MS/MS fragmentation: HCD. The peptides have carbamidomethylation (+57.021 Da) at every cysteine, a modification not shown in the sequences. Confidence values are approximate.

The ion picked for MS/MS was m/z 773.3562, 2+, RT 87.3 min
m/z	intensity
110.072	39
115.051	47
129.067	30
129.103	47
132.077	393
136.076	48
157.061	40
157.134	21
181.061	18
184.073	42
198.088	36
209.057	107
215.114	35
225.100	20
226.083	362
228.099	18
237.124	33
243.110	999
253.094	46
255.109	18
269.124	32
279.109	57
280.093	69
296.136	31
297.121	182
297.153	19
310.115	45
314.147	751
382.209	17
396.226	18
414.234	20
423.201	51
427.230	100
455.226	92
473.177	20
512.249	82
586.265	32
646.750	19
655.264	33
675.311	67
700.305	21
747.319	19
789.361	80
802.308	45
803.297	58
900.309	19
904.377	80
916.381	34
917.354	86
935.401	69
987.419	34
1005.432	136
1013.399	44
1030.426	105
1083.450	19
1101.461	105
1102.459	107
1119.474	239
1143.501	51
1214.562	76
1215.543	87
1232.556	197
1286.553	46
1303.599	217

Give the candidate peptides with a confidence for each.
- NQALNTDNYGHDLA (near certain, 99%)

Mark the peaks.
H immonium = 110.072; Y immonium = 136.076; a2 = 215.114; b2-18 = 225.100; b2-17 = 226.083; b2 = 243.110; int. HD = 253.094; b3-18 = 296.136; b3-17 = 297.121; int. GHD = 310.115; b3 = 314.147; int. GHDL = 423.201; b4 = 427.230; y4 = 455.226; int. YGHD = 473.177; y5 = 512.249; y6 = 675.311; y7 = 789.361; y8 = 904.377; y9-18 = 987.419; y9 = 1005.432; y10-18 = 1101.461; y10-18 13C = 1102.459; y10 = 1119.474; y11-17 = 1215.543; y11 = 1232.556; y12 = 1303.599

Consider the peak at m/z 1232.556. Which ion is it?
That's y11 at m/z 1232.556, in other words the last 11 residues (LNTDNYGHDLA), charge 1+.

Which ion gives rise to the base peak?
The peak at m/z 243.110 comes from b2, that is, the first 2 residues (NQ), charge 1+.

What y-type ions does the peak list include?
y4, y5, y6, y7, y8, y9, y10, y11 and y12.

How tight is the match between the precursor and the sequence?
The calculated m/z equals 773.3501; accordingly, the error equals +8.0 ppm.